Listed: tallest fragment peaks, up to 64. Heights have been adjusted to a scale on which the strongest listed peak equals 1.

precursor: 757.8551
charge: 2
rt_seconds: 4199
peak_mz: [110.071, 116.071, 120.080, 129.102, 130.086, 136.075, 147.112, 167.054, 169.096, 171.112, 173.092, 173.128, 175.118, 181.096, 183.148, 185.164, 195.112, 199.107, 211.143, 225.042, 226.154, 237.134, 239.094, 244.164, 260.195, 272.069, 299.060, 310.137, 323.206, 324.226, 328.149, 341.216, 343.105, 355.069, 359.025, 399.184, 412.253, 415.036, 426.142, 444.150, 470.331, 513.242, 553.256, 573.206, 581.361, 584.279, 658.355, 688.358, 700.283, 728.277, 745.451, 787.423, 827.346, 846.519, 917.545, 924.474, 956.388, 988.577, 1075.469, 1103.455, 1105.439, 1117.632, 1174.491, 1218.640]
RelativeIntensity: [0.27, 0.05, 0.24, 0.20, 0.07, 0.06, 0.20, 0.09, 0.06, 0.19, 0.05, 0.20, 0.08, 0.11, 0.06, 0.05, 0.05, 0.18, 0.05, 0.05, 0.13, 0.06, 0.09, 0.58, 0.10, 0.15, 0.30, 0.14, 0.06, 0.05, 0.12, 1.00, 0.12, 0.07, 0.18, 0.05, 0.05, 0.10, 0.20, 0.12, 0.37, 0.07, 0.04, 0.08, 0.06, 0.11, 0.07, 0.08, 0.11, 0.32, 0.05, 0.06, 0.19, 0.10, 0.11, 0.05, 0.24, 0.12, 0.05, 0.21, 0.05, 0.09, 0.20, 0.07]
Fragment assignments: 147.112 y(1) +K, 244.164 y(2) +P, 341.216 y(3) +P, 412.253 y(4) +A, 688.358 y(6) +EF, 787.423 y(7) +V, 272.069 b(2) +C[Carbamidomethyl]Q[Ammonia-loss], 343.105 b(3) +A, 444.150 b(4) +T, 728.277 b(6) +FH, 827.346 b(7) +V, 956.388 b(8) +E, 1103.455 b(9) +F, 1174.491 b(10) +A, 129.102 y(1)-H2O, 130.086 y(1)-NH3, 226.154 y(2)-H2O, 323.206 y(3)-H2O, 426.142 b(4)-H2O, 573.206 b(5)-H2O, 700.283 a(6), 169.096 int AP, 173.092 int AT, 195.112 int PP, 237.134 int HV, 513.242 int FHVE, 110.071 immonium H, 120.080 immonium F
Best match: C[Carbamidomethyl]Q[Ammonia-loss]ATFHVEFAPPK (75%)
Measured neutral mass: 1513.696 Da

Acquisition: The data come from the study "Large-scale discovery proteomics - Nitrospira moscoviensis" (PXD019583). Species sampled: Nitrospira moscoviensis. Sample conditions: run type: fraction series; strain: M-1; genome: NZ_CP011801.1; material: cells; medium: NOB mineral salts medium with nitrite; setting: membrane bioreactor, steady state; extract: soluble protein fraction, high pH reversed-phase fractionated; fraction: high pH fraction 6. Protein cleavage by trypsin. These spectra were measured on Q Exactive.